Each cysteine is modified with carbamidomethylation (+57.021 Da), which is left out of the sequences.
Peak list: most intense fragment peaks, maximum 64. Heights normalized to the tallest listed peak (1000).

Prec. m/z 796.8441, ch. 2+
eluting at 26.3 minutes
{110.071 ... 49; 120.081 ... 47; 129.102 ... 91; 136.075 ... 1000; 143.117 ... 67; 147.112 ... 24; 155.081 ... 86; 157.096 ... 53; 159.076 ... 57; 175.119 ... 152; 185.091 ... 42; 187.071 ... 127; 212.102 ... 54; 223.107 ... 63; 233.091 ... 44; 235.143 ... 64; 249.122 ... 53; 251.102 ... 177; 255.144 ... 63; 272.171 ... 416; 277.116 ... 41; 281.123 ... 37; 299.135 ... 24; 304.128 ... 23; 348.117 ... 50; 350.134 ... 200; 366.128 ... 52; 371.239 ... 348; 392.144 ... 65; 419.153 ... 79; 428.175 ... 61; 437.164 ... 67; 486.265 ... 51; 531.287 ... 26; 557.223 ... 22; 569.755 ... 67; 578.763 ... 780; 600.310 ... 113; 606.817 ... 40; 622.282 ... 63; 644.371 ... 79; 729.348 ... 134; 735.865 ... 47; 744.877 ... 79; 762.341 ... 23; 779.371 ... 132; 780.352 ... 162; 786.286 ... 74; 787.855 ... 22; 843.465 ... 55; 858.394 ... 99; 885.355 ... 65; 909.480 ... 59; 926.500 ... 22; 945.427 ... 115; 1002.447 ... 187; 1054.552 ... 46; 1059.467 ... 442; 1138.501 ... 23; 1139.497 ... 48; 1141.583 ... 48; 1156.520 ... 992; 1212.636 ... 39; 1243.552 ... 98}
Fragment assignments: 175.119 (y1 +R), 272.171 (y2 +P), 371.239 (y3 +V), 486.265 (y4 +D), 600.310 (y5 +N), 729.348 (y6 +E), 858.394 (y7 +E), 945.427 (y8 +S), 1002.447 (y9 +G), 1059.467 (y10 +G), 1156.520 (y11 +P), 578.763 (y11²⁺), 1243.552 (y12 +S), 622.282 (y12²⁺), 187.071 (b2 +AD), 350.134 (b3 +Y), 437.164 (b4 +S), 255.144 (y2-NH3), 1138.501 (y11-H2O), 1139.497 (y11-NH3), 569.755 (y11-H2O²⁺), 419.153 (b4-H2O), 159.076 (a2), 155.081 (internal PG), 157.096 (internal SP-CO), 185.091 (internal SP), 212.102 (internal PGG), 223.107 (internal YS-CO), 233.091 (internal YS-H2O), 251.102 (internal YS), 299.135 (internal SPGG), 348.117 (internal DYS-H2O), 366.128 (internal DYS), 428.175 (internal PGGSE), 136.075 (imm(Y))
Best candidate: ADYSPGGSEENDVPR
P(correct): 99%
Could also be: none
Modified residues: none
Molecular formula: C65H97N19O28
Intensity explained: 80%
Backbone bonds with an ion: 13 of 14
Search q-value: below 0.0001
From protein: Uncharacterized protein (PHATRDRAFT_42730, B7FPC1)
Taxon: Phaeodactylum tricornutum
Residues whose order the peaks leave open: A1-D2

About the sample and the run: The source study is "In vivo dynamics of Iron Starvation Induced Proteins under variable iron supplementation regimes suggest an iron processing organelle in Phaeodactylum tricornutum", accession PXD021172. Source species: Phaeodactylum tricornutum. The sample: material: cells. The peptides come from proteins digested with trypsin. The instrument in this experiment was Q Exactive Plus.